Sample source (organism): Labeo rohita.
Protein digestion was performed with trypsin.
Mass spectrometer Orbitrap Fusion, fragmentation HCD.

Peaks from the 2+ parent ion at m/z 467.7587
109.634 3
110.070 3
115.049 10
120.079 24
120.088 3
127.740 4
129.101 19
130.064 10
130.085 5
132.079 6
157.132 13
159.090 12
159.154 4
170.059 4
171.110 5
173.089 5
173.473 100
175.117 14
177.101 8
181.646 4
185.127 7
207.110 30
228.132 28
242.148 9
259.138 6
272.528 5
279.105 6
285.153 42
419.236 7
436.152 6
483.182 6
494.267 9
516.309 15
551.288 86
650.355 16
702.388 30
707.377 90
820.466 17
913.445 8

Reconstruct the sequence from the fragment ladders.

Precursor at m/z 467.7587 and 2+, hence neutral mass 933.503 Da.

We read the y series from the C-terminus, starting from water plus a proton (19.018):
y1 175.117: +156.099 = R
y? 494.267: +319.150 = a gap, perhaps R + Y
y? 551.288: +57.021 = G
y? 650.355: +99.067 = V
y? 707.377: +57.022 = G
y? 820.466: +113.089 = L/I
Whole peptide (MH+) minus the last y ion: 114.04 = tentatively N, or G + G

Here is the b series, read from the N-terminus and starting from a proton (1.007):
b? 115.049: +114.042 = tentatively N, or G + G
b? 228.132: +113.083 = L/I
b? 285.153: +57.021 = G

These singly charged ions give only part of the sequence: <114.042>LGVG<319.150>R. L is written for L/I.

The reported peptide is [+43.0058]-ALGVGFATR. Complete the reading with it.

Gap 114.042 -> [+43.0058]-A (114.043)
Gap 319.150 -> FAT (319.153)
Total: 933.503 Da calculated, 933.503 Da from the precursor.

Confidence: 0.90
Fragment annotation: y1+ +R = 175.117, y4+ +FAT = 494.267, y5+ +G = 551.288, y6+ +V = 650.355, y7+ +G = 707.377, y8+ +L = 820.466, b1+ +[+43.0058]-A = 115.049, b2+ +L = 228.132, b3+ +G = 285.153, y2-NH3+ = 259.138, internal-LG = 171.110, internal-AT = 173.089, imm F = 120.079